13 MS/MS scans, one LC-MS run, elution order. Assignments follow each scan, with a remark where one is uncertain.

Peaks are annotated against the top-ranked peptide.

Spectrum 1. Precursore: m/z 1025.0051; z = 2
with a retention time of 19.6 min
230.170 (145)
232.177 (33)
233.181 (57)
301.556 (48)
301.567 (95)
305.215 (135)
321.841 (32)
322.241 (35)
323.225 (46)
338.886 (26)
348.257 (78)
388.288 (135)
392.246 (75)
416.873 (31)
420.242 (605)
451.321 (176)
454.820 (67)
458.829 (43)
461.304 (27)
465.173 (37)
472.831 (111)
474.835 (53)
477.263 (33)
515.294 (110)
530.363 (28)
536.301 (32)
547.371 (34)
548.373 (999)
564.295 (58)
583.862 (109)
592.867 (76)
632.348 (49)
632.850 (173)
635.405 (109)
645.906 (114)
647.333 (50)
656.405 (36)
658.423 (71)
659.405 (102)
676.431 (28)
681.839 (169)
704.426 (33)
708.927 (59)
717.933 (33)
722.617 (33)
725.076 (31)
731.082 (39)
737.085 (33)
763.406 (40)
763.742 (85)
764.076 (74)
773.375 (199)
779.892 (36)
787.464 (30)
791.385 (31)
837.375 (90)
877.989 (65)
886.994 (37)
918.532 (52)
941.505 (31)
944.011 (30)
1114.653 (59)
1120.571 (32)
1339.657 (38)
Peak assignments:
y1 451.321
y2 548.373
y3 676.431
y5 918.532
y7 1114.653
b1 420.242
b2 477.263
y2-H2O 530.363
y3-H2O 658.423
y3-NH3 659.405
y4-NH3 787.464
b6-H3PO4 837.375
a1 392.246
whole tag 305.215
Proposed sequence: (tmtpro)-N(deam)GS(ph)M(ox)GSPVNQQPK(tmtpro) (65%) / something unlisted (35%)

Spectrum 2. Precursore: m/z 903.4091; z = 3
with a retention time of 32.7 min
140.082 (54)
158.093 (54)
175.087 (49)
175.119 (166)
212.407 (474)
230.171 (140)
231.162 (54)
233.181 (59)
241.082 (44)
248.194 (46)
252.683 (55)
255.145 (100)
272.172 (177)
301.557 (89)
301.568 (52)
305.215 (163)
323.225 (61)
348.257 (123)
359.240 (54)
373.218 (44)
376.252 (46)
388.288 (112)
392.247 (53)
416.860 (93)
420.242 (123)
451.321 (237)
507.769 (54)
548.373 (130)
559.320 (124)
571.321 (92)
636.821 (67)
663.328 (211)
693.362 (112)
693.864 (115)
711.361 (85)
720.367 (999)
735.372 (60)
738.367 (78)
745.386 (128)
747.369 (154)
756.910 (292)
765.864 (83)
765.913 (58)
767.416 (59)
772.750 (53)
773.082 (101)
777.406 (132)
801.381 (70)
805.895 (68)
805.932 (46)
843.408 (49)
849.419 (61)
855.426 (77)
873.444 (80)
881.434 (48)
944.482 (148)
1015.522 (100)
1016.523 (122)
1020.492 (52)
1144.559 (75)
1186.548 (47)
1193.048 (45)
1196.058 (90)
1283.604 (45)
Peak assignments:
y1 175.119
y2 272.172
y5 559.320
y7 745.386
y8 873.444
y9 944.482
y10 1015.522
y11 1144.559
y14++ 765.864
b1++ 231.162
b4 843.408
y1-NH3 158.093
y2-NH3 255.145
y8-H2O 855.426
b4-H3PO4++ 373.218
whole tag 305.215
y10 isotope 1016.523
Proposed sequence: (tmtpro)-RNST(ph)M(ox)GEQEEEAAQGESSLPR isolated at M+2 (55%) / (tmtpro)-RNS(ph)TM(ox)GEQEEEAAQGESSLPR isolated at M+2 (45%)

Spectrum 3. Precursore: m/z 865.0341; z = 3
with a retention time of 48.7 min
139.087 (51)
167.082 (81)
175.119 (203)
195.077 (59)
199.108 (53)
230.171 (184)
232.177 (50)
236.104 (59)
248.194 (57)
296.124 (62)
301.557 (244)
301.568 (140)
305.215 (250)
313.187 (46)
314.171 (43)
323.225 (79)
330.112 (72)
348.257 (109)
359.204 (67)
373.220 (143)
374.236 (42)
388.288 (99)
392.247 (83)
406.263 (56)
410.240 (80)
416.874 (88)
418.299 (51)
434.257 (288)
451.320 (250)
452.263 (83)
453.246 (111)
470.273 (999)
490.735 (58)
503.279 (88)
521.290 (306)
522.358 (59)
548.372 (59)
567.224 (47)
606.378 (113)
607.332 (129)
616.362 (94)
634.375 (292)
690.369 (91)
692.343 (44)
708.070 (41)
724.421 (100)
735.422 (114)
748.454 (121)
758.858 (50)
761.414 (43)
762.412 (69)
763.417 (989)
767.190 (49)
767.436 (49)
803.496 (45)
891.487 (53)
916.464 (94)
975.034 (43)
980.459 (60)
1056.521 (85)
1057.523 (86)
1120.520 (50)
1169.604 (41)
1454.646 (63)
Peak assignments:
y1 175.119
y3 373.220
y4 470.273
y5 607.332
y8 980.459
y8++ 490.735
b1 434.257
b2 521.290
b3 634.375
b4 763.417
y4-H2O 452.263
y4-NH3 453.246
y6-CH4SO 690.369
y8-CH4SO 916.464
y10-H3PO4 1120.520
b2-H2O 503.279
b3-H2O 616.362
a1 406.263
a3 606.378
a4 735.422
internal PT 199.108
whole tag 305.215
Proposed sequence: (tmtpro)-ESLEPSS(ph)MEAS(ph)PEM(ox)HPPTR isolated at M+1 (50%) / (tmtpro)-ESLEPS(ph)SMEAS(ph)PEM(ox)HPPTR isolated at M+1 (40%)

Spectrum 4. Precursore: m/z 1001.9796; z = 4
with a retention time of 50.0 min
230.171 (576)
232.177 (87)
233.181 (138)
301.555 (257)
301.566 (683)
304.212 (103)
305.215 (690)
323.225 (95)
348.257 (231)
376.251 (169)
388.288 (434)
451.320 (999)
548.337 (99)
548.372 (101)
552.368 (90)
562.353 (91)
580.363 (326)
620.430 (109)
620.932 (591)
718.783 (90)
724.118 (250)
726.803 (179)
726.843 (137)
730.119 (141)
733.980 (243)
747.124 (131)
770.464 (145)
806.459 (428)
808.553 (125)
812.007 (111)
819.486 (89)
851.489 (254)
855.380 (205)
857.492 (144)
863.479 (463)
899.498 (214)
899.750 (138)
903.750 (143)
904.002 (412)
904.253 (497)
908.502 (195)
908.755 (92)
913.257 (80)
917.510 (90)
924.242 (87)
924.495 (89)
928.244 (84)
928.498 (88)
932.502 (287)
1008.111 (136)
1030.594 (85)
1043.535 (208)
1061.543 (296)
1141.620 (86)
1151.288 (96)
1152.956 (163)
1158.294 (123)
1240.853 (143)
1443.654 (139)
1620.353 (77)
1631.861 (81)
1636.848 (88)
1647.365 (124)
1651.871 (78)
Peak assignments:
y1 451.320
y2 580.363
y4 806.459
y5 863.479
b1 376.251
b2 808.553
b3 1240.853
b3++ 620.932
b5++ 733.980
y2-H2O 562.353
y6-H3PO4 932.502
y7-H3PO4 1061.543
b7-H3PO4++ 812.007
a1 348.257
whole tag 305.215
Proposed sequence: (tmtpro)-AK(tmtpro)K(tmtpro)PESS(ph)K(tmtpro)DS(ph)S(ph)EDES(ph)GPEEK(tmtpro) (50%) / (tmtpro)-AK(tmtpro)K(tmtpro)PES(ph)SK(tmtpro)DS(ph)S(ph)EDES(ph)GPEEK(tmtpro) (30%) / (tmtpro)-AK(tmtpro)K(tmtpro)PES(ph)S(ph)K(tmtpro)DS(ph)SEDES(ph)GPEEK(tmtpro) (5%) / (tmtpro)-AK(tmtpro)K(tmtpro)PES(ph)S(ph)K(tmtpro)DSS(ph)EDES(ph)GPEEK(tmtpro) (5%)

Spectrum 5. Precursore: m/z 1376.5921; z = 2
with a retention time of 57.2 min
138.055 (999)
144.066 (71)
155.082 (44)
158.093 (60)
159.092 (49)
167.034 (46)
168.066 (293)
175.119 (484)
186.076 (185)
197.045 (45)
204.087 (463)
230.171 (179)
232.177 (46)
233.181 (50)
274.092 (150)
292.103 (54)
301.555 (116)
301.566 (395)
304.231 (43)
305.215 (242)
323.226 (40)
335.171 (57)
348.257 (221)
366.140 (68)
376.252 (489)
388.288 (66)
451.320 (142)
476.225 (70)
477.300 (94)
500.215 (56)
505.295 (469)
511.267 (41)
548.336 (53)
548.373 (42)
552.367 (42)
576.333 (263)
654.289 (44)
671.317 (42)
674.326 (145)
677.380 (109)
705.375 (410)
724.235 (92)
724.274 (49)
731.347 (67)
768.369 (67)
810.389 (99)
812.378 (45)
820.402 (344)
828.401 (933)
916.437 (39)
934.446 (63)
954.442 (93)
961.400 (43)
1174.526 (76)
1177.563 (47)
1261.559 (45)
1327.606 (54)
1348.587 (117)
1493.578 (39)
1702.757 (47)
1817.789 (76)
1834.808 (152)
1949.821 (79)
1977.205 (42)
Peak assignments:
y1 175.119
y3 476.225
y5 674.326
y6 731.347
y7 828.401
b1 376.252
b2 505.295
b3 576.333
b4 705.375
b5 820.402
b6 934.446
y1-NH3 158.093
y7-H2O 810.389
y9-H2O 954.442
y11-H2O 1174.526
y12-H2O 1261.559
y13-H2O 1348.587
y18-H3PO4 1834.808
y19-H3PO4 1949.821
b6-H2O 916.437
a1 348.257
a2 477.300
a3 548.336
a4 677.380
precursor-H3PO4++ 1327.606
internal PG 155.082
internal PTWD 500.215
internal PGPTWD 654.289
imm W 159.092
whole tag 305.215
Proposed sequence: (tmtpro)-AEAEN(deam)NS(ph)GVESSGYGSPGPTWDR (90%)
Share of listed intensity explained: 56%; Cleavages seen: 11 of 22; Residues whose order the peaks leave open: S7-S16, P19-T20, W21-D22

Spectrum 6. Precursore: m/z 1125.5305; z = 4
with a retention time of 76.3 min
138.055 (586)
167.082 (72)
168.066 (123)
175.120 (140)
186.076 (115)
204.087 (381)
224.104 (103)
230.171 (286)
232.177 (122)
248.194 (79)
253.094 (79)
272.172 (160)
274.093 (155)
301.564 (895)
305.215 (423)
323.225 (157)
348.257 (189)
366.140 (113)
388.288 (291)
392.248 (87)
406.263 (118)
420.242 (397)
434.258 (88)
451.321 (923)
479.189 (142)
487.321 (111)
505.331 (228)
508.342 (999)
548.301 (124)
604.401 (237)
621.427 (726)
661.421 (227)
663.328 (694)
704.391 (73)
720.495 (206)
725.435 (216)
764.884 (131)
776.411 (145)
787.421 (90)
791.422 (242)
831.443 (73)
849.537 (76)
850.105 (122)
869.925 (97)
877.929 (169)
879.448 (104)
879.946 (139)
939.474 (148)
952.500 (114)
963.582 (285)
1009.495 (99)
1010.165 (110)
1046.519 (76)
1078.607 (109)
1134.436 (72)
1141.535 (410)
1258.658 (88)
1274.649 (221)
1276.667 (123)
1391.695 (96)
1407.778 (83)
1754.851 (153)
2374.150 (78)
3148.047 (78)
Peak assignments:
y1 451.321
y2 508.342
y3 621.427
y4 720.495
y5 849.537
y6 963.582
y7 1078.607
b1 420.242
b2 548.301
b3 663.328
b4 776.411
b5 939.474
b7 1141.535
b8++ 787.421
y3-NH3 604.401
y9-H3PO4 1276.667
y10-H3PO4 1391.695
y11-H3PO4++ 764.884
y13-H3PO4 1754.851
y13-H3PO4++ 877.929
b10-H3PO4++ 879.448
b14-H3PO4++ 1274.649
a1 392.248
internal HD 253.094
internal DPEH 479.189
internal DK(tmtpro)EN 791.422
whole tag 305.215
b10-H3PO4++ isotope 879.946
Proposed sequence: (tmtpro)-DQDLYSDK(tmtpro)S(ph)DK(tmtpro)ENDPEHDES(ph)DNEVLGK(tmtpro) isolated at M+1 (95%)
Share of listed intensity explained: 56%; Cleavages seen: 14 of 26; Residues whose order the peaks leave open: S6-D7, S9-S20

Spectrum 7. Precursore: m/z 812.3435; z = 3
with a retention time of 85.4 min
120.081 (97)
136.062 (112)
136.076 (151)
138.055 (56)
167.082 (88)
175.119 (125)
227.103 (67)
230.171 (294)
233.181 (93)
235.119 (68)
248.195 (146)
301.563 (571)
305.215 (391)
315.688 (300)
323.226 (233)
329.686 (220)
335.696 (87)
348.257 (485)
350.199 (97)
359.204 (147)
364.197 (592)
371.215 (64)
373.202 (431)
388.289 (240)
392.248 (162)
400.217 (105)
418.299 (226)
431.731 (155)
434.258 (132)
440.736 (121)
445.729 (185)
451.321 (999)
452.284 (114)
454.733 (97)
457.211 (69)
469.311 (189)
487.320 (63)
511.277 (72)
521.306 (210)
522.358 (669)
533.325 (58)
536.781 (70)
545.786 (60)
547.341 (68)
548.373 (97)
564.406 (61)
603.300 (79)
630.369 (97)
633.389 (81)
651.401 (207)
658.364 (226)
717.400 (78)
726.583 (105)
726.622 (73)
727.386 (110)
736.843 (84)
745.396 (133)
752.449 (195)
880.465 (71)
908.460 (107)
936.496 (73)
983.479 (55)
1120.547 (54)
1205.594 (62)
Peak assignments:
y1 451.321
y2 522.358
y3 651.401
y4 752.449
b1 452.284
y3-H2O 633.389
y6-H3PO4 936.496
b2-H3PO4 521.306
b3-H3PO4 658.364
b3-H3PO4++ 329.686
b4-H3PO4 745.396
b4-H3PO4++ 373.202
b5-H3PO4 908.460
b5-H3PO4++ 454.733
b6-H3PO4++ 511.277
imm F 120.081
imm Y 136.076
whole tag 305.215
Proposed sequence: (tmtpro)-FS(ph)HSYLS(ph)DS(ph)DTEAK(tmtpro) (90%)
Share of listed intensity explained: 41%; Cleavages seen: 5 of 13; Residues whose order the peaks leave open: S2-D10

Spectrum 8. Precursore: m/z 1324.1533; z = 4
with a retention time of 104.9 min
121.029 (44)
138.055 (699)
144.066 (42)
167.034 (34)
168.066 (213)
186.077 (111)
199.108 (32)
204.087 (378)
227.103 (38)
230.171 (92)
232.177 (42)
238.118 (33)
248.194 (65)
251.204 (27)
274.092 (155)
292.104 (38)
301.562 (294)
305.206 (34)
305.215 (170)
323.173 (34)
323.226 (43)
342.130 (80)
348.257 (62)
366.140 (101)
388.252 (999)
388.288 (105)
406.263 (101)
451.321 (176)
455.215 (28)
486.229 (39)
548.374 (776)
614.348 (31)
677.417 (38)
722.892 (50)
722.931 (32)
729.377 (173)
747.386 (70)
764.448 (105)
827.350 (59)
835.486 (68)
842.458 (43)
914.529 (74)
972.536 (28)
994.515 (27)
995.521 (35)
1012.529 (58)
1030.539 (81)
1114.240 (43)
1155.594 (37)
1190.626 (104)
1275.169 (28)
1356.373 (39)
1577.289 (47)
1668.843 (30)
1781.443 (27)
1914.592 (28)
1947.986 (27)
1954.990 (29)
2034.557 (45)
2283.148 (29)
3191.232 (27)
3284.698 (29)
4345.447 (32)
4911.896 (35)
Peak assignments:
y1 451.321
y2 548.374
y3 677.417
y4 764.448
y5 835.486
y8 1190.626
b1 486.229
b4 827.350
b3-H3PO4 614.348
b4-H3PO4 729.377
b5-H3PO4 842.458
b7-H3PO4 1030.539
b13-H3PO4++ 972.536
internal PED 342.130
internal PEDI 455.215
internal PPEGTK[+304.2071] 914.529
whole tag 305.215
Proposed sequence: [+304.2071]-T[+79.9663]PEDISTPPEGTK[+304.2071]PC[+58.0055]LQTPVTSERGS[+79.9663]PIVQEPEEASEPK[+304.2071] isolated at M+2 (40%) / [+304.2071]-T[+79.9663]PEDISTPPEGTK[+304.2071]PC[+58.0055]LQT[+79.9663]PVTSERGSPIVQEPEEASEPK[+304.2071] isolated at M+2 (25%) / [+304.2071]-T[+79.9663]PEDISTPPEGTK[+304.2071]PC[+58.0055]LQTPVTS[+79.9663]ERGSPIVQEPEEASEPK[+304.2071] isolated at M+2 (10%) / [+304.2071]-T[+79.9663]PEDISTPPEGTK[+304.2071]PC[+58.0055]LQTPVT[+79.9663]SERGSPIVQEPEEASEPK[+304.2071] isolated at M+2 (5%) / something unlisted (20%)

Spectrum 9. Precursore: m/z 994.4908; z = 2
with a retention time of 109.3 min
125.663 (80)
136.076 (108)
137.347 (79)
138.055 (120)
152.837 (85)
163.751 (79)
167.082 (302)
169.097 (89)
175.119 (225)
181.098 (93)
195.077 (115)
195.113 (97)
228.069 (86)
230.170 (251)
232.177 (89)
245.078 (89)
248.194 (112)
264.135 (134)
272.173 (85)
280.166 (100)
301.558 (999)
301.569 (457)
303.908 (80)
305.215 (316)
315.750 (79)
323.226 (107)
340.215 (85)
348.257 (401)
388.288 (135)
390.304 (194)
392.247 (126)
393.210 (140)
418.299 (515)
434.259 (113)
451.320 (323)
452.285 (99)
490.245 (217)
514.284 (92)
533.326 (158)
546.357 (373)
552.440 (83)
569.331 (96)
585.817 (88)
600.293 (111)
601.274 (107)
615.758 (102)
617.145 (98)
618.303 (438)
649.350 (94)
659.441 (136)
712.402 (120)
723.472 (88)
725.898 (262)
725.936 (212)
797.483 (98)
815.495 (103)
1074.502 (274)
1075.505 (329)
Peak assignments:
y1 175.119
y4 490.245
y5 618.303
y9 1074.502
b1 418.299
b2 546.357
b3 659.441
y5-H2O 600.293
y5-NH3 601.274
b5-H3PO4 815.495
a1 390.304
whole tag 305.215
y9 isotope 1075.505
Proposed sequence: (tmtpro)-LQISS(ph)PPFDQPMSR isolated at M+1 (70%) / (tmtpro)-LQIS(ph)SPPFDQPMSR isolated at M+1 (20%)

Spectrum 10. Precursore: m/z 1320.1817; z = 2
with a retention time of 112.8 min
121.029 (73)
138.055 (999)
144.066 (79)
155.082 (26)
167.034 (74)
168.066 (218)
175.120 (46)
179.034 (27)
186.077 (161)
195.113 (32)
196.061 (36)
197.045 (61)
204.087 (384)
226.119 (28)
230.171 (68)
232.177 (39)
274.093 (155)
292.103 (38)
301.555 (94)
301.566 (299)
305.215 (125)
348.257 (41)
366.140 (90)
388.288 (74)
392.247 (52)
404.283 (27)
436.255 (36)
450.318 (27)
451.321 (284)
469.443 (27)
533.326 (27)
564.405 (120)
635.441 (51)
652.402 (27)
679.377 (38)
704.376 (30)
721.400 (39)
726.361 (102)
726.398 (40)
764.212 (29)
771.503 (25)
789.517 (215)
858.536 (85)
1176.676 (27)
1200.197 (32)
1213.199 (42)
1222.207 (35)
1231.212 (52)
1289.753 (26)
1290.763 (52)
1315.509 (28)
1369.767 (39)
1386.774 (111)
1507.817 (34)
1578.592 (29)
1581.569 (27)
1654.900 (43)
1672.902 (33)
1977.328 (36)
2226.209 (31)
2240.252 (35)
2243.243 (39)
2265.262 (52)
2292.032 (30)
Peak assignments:
y1 451.321
y2 564.405
y3 635.441
y5 789.517
b1 436.255
b3 721.400
y6-H3PO4 858.536
b3-NH3 704.376
b10-H3PO4 1386.774
whole tag 305.215
Proposed sequence: (tmtpro)-MERPSISVIS(ph)PTS(ph)PGALK(tmtpro) isolated at M+1 (40%) / (tmtpro)-MERPS(ph)ISVISPTS(ph)PGALK(tmtpro) isolated at M+1 (20%) / (tmtpro)-MERPSIS(ph)VISPTS(ph)PGALK(tmtpro) isolated at M+1 (15%) / something unlisted (25%)

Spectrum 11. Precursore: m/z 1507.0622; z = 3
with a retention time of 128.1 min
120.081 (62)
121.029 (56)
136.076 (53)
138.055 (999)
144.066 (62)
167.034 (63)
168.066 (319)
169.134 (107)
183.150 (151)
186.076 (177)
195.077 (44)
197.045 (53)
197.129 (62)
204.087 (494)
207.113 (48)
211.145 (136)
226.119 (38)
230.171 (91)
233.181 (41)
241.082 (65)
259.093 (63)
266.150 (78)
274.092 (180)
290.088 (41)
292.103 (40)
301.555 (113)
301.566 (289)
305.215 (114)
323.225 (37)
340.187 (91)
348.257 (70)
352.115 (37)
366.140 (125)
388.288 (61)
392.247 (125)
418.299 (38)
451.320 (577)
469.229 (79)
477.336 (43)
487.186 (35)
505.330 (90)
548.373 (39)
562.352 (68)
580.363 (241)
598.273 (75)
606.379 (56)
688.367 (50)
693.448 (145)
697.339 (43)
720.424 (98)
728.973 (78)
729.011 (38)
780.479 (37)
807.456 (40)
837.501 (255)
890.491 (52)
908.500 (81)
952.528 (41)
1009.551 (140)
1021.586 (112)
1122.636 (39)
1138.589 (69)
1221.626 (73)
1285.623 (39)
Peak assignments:
y1 451.320
y2 580.363
y3 693.448
y4 780.479
y5 837.501
y6 952.528
y7 1009.551
y8 1138.589
y9 1285.623
b1 392.247
b2 505.330
b3 606.379
b4 720.424
b5 807.456
b6 908.500
b7 1021.586
b8 1122.636
y2-H2O 562.352
y9-CH4SO 1221.626
b6-H2O 890.491
a2 477.336
internal PLE 340.187
internal PLEE 469.229
internal PLEEE 598.273
internal PLEEEV 697.339
imm F 120.081
whole tag 305.215
Proposed sequence: (tmtpro)-SITNSTLTS(ph)TGSSEAPVSFDGLPLEEEVM(ox)EGDGSLEK(tmtpro) isolated at M+1 (20%) / (tmtpro)-SITNSTLTSTGSSEAPVS(ph)FDGLPLEEEVM(ox)EGDGSLEK(tmtpro) isolated at M+1 (20%) / (tmtpro)-SITNSTLTSTGS(ph)SEAPVSFDGLPLEEEVM(ox)EGDGSLEK(tmtpro) isolated at M+1 (15%) / (tmtpro)-SITNSTLTSTGSS(ph)EAPVSFDGLPLEEEVM(ox)EGDGSLEK(tmtpro) isolated at M+1 (15%) / something unlisted (30%)

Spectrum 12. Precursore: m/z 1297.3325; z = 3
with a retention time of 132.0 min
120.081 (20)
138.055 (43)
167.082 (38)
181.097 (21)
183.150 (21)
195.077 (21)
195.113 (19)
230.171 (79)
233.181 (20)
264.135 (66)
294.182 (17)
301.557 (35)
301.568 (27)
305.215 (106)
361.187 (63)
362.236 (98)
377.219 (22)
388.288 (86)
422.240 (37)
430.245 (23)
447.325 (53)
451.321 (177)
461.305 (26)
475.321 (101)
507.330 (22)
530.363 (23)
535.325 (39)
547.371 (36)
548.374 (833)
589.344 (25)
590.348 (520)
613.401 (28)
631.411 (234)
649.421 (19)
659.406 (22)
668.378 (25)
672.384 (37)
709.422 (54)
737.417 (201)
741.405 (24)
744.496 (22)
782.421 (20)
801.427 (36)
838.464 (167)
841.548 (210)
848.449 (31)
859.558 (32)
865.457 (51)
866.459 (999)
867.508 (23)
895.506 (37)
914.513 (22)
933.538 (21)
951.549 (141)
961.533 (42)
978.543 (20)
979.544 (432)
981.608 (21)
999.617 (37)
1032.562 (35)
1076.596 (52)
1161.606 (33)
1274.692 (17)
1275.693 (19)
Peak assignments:
y1 451.321
y2 548.374
y3 649.421
y5 859.558
b1 362.236
b2 475.321
b3 590.348
b4 737.417
b5 866.459
b6 979.544
b7 1076.596
y2-H2O 530.363
y3-H2O 631.411
y4-H2O 744.496
y5-H2O 841.548
y7-H3PO4 999.617
b5-H2O 848.449
b6-H2O 961.533
a2 447.325
a4 709.422
a5 838.464
a6 951.549
internal PP 195.113
internal PPLN 422.240
internal PPLNL 535.325
internal PPLNLH 672.384
imm F 120.081
whole tag 305.215
Proposed sequence: (tmtpro)-GLDFEIPPPS(ph)PPLNLHELSGPAEGT(ph)PLTPK(tmtpro) isolated at M+1 (35%) / (tmtpro)-GLDFEIPPPS(ph)PPLNLHELSGPAEGTPLT(ph)PK(tmtpro) isolated at M+1 (30%) / (tmtpro)-GLDFEIPPPSPPLNLHELS(ph)GPAEGT(ph)PLTPK(tmtpro) isolated at M+1 (10%) / (tmtpro)-GLDFEIPPPSPPLNLHELS(ph)GPAEGTPLT(ph)PK(tmtpro) isolated at M+1 (10%) / something unlisted (15%)

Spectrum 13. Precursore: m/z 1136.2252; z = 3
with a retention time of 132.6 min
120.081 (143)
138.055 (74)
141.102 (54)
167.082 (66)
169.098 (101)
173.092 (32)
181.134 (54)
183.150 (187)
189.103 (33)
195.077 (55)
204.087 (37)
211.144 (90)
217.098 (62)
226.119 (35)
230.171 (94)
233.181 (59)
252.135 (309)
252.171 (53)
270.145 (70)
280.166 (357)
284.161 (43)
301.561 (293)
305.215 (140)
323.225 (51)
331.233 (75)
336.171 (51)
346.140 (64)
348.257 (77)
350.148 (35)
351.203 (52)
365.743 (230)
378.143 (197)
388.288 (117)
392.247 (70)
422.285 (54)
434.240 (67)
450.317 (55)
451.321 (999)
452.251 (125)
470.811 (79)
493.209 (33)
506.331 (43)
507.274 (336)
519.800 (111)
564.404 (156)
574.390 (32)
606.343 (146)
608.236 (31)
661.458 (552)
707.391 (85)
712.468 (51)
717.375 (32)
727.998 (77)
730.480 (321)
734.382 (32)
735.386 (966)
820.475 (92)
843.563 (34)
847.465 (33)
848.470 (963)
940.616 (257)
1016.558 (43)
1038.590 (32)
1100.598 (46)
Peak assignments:
y1 451.321
y2 564.404
y3 661.458
y3++ 331.233
y6 1038.590
y6++ 519.800
b1 392.247
b2 507.274
b3 606.343
b4 735.386
b5 848.470
b7 1016.558
y4-H3PO4 730.480
y4-H3PO4++ 365.743
y5-H3PO4 843.563
y5-H3PO4++ 422.285
y6-H3PO4 940.616
y6-H3PO4++ 470.811
y7-H3PO4++ 506.331
b4-H2O 717.375
a4 707.391
a5 820.475
internal PA-CO 141.102
internal PA 169.098
internal AT 173.092
internal IP-CO 183.150
internal IP 211.144
internal PAT-H2O 252.135
internal PAT 270.145
internal PLS(ph) 378.143
imm F 120.081
whole tag 305.215
Proposed sequence: (tmtpro)-SDVEIPATVTAFSFEDDS(ph)APLS(ph)PLK(tmtpro) isolated at M+2 (35%) / (tmtpro)-SDVEIPAT(ph)VTAFSFEDDSAPLS(ph)PLK(tmtpro) isolated at M+2 (25%) / (tmtpro)-SDVEIPATVT(ph)AFSFEDDSAPLS(ph)PLK(tmtpro) isolated at M+2 (20%) / (tmtpro)-SDVEIPATVTAFS(ph)FEDDSAPLS(ph)PLK(tmtpro) isolated at M+2 (20%)

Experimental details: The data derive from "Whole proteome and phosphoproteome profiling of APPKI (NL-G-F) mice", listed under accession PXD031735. The sample derives from Mus musculus. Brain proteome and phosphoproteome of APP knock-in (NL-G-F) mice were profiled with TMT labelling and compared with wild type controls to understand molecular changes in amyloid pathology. Brains lysed, digested, labeled with 16 TMT tags and pooled; basic pH RP fractionation, 95% phosphopeptide enrichment and 5% whole proteome; nano-LC 2.5 h (proteome) or 4 h (phospho) gradient on Q Exactive HF. Conditions of this sample: material: brain. Digestion of the proteins employed trypsin. Note that the data were acquired on Q Exactive HF with HCD fragmentation.